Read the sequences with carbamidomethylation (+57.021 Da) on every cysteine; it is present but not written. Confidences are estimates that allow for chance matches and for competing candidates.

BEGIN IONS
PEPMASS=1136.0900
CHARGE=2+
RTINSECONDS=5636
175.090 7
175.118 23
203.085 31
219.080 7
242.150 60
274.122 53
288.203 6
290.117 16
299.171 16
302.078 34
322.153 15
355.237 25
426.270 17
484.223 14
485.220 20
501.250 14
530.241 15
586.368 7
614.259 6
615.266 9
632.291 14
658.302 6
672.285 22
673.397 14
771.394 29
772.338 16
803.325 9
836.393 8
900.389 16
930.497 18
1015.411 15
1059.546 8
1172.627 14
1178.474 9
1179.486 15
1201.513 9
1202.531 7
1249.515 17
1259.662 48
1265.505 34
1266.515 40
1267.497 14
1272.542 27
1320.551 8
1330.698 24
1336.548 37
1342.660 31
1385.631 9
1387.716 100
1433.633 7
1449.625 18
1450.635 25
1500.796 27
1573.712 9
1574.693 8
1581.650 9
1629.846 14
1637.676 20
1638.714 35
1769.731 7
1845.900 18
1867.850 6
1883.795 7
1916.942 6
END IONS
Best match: LQIASEEIGASLEEQSGGALLR
Estimated confidence: near certain
Formula: C96H163N27O36
Matched intensity: 38%
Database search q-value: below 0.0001
Peak assignments:
y(1): 175.12
b(2): 242.15
y(2): 288.20
GGAL internal: 299.17
b(3): 355.24
b(4): 426.27
y(6): 586.37
y(7): 673.40
b(7): 771.39
y(9): 930.50
y(10): 1059.55
y(11): 1172.63
y(12): 1259.66
y(13): 1330.70
y(14): 1387.72
y(15): 1500.80
y(16): 1629.85
y(18): 1845.90
y(19): 1916.94
Probably mixed in: AMALNMGMLASYDQSAEYM[Oxidation]R, 2+, precursor 1135.00. Ions: b(2) 203.09, b(3) 274.12, y(2) 322.15, y(3) 485.22, b(5) 501.25, y(4) 614.26, b(6) 632.29, y(7) 900.39, y(8) 1015.41, y(9) 1178.47, y(10) 1265.51, y(11) 1336.55, y(12) 1449.63

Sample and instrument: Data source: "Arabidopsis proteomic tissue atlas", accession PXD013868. Taxonomy: Arabidopsis thaliana. enzyme=trypsin. The instrument in this experiment was Q Exactive HF; ions were fragmented by HCD.